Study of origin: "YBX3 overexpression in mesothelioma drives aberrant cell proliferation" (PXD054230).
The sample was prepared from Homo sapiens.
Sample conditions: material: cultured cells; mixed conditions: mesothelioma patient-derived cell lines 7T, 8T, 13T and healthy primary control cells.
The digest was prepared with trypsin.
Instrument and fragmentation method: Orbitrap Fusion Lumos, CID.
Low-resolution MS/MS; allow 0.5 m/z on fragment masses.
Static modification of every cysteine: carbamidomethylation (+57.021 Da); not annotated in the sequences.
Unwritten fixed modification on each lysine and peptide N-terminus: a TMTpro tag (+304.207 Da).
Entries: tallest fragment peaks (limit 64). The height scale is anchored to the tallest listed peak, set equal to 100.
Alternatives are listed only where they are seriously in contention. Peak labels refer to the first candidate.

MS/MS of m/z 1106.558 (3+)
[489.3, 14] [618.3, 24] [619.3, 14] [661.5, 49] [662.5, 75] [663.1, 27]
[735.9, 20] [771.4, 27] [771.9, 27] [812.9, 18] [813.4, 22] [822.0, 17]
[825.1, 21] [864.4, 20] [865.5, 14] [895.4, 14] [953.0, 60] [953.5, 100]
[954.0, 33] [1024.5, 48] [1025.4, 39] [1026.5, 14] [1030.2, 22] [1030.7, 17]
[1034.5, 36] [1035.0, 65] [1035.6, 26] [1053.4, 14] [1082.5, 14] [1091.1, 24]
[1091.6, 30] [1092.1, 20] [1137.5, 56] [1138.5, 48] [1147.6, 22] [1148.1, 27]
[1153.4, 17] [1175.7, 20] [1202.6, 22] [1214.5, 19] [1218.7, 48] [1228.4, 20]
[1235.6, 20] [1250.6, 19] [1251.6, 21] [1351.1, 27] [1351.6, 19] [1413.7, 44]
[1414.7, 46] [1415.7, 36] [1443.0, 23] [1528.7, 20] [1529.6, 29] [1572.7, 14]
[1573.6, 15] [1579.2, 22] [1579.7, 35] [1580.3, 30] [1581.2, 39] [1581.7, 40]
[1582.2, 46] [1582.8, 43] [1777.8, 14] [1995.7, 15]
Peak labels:
- 489.3: y4
- 618.3: y5
- 864.4: y7
- 1024.5: y8
- 1137.5: y9
- 1250.6: y10
- 1413.7: y11
- 1528.7: y12
- 662.5: b6++
- 735.9: b7++
- 771.9: b8++
- 822.0: b9++
- 895.4: b10++
- 953.5: b11++
- 1035.0: b12++
- 1091.1: b13++
- 1147.6: b14++
- 1351.1: b17++
- 1572.7: b21++
- 1218.7: b15-H2O++
- 1443.0: y21++ or a7
- 865.5: y7 M+1
- 1025.4: y8 M+1
- 1138.5: y9 M+1
Top candidate: QITKEDFATFDYILCMDESNLR [99%]
Chemical formula: C134[13C]14H231N31[15N]4O46S2
Calculated monoisotopic mass: 3316.6605 Da
Share of listed intensity explained: 44%
Backbone bonds with an ion: 13 of 21
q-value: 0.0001
Protein's organism: Homo sapiens
Neutral mass: 3316.652 Da